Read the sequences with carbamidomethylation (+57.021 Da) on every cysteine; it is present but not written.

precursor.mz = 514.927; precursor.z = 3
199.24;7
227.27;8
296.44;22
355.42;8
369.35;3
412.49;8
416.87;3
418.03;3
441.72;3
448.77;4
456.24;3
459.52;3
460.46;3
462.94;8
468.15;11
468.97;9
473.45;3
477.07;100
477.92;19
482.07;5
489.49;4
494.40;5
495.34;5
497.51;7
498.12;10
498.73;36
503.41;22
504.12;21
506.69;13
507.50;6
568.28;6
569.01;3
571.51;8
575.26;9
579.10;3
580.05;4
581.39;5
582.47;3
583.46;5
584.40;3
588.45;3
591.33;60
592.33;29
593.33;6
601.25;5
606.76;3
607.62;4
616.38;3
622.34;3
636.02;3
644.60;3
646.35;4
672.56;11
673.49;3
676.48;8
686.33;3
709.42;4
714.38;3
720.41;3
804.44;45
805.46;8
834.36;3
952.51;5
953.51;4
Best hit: VRIPDQNEPDGFR - almost certain
Mods: none
Theoretical neutral mass: 1541.7587 Da
Bond coverage: 5 of 12
Protein: Sodium/calcium exchanger 3 (CGI_10016450, K1RGC9)
Location: 80-92
Precursor neutral mass: 1541.759 Da
Order not shown by the fragments: V1-I3, P4-D5, P9-R13
Ion assignments: 591.33 = y5, 296.44 = y5^2, 720.41 = y6, 834.36 = y7, 369.35 = b3, 581.39 = b5, 709.42 = b6, 412.49 = b7^2, 952.51 = b8, 477.07 = b8^2, 468.15 = b8-18^2 or b8-17^2, 592.33 = y5 M+1

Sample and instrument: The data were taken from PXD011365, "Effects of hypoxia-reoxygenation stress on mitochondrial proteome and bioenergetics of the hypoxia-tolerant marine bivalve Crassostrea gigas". organism=Magallana gigas. Experimental condition: material: gill mitochondria; extract: phosphoprotein-enriched mitochondrial proteins. Enzyme: trypsin. Fragments were measured at unit resolution, so match them within 0.5 m/z.